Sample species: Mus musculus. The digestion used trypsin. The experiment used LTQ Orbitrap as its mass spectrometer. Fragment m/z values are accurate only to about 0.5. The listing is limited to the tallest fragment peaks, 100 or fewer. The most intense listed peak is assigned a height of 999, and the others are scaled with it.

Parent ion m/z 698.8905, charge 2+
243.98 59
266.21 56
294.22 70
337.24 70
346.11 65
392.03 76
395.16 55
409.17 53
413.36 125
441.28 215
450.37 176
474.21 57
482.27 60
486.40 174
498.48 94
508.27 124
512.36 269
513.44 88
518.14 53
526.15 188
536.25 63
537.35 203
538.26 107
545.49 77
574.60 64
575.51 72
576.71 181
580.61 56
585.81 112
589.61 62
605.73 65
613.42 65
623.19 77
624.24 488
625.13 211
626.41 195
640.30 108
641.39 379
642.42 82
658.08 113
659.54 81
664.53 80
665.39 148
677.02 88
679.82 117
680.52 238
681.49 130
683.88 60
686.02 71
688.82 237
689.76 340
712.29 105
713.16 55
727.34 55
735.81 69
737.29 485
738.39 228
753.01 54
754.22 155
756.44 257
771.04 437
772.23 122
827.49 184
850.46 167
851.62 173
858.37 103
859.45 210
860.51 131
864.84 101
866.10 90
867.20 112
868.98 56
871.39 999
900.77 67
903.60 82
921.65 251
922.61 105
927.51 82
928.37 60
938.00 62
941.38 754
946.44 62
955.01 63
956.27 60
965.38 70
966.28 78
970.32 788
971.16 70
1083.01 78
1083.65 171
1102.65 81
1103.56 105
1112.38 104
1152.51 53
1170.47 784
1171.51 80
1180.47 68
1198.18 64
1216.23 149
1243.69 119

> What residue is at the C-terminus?
Arginine, written R.

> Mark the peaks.
294.22	y2
441.28	y3
512.36	y4
871.39	y7
970.32	y8
1083.65	y9
1170.47	y10
585.81	y10^2+
1103.56	b10
1152.51	y10-18
508.27	b5-18
613.42	a6
641.39	y5 or b6
756.44	y6 or b7
689.76	p-18^2+
513.44	y4 isotope
971.16	y8 isotope
1171.51	y10 isotope

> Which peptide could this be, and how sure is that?
1) LLSLVDDEAFIR(+6)	confident, 99%

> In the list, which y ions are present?
y2, y3, y4, y7, y8, y9 and y10.

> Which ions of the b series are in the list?
b10.

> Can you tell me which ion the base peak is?
Peak m/z 871.39 -> y7: the last 7 residues (DDEAFIR), charge 1+.

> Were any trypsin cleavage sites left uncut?
No.